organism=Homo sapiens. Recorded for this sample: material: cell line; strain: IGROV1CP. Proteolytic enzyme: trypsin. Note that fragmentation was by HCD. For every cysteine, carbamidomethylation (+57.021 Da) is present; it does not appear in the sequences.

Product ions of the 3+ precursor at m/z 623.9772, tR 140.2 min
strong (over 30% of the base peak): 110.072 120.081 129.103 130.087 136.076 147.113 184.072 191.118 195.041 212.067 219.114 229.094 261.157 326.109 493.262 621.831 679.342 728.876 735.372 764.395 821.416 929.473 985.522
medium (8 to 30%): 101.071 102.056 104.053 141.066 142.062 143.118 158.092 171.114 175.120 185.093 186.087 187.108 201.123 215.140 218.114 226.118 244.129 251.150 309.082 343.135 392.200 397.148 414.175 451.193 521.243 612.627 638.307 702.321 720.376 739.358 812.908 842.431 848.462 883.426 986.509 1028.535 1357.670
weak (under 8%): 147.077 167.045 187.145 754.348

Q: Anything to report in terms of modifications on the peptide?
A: No modification to report.

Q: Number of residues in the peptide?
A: Number of residues: 17.

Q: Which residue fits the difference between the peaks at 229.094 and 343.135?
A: A difference of 114.041 is observed; it matches asparagine (N), residue mass 114.043.

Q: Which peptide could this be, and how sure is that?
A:
- NNNAVDSGIHLTIEMNK: 0.99

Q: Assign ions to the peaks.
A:
- imm(E), 102.056
- imm(M), 104.053
- imm(H), 110.072
- y1-H2O, 129.103
- y1-NH3, 130.087
- int AV-CO, 143.118
- y1, 147.113
- int NA-CO, 158.092
- int AV, 171.114
- int NA, 186.087
- int LT-CO, 187.145
- b2-NH3, 212.067
- int LT, 215.140
- b2, 229.094
- y2-NH3, 244.129
- int IH, 251.150
- y2, 261.157
- b3-NH3, 326.109
- b3, 343.135
- y3, 392.200
- b4-NH3, 397.148
- b4, 414.175
- y8++, 493.262
- y4, 521.243
- y11++, 621.831
- y12++, 679.342
- y13-NH3++, 720.376
- y13++, 728.876
- y6, 735.372
- y14++, 764.395
- y15-NH3++, 812.908
- y15++, 821.416
- y7, 848.462
- y8, 985.522
- y12, 1357.670

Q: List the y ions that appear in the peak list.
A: y1, y2, y3, y4, y6, y7, y8, y11, y12, y13, y14 and y15.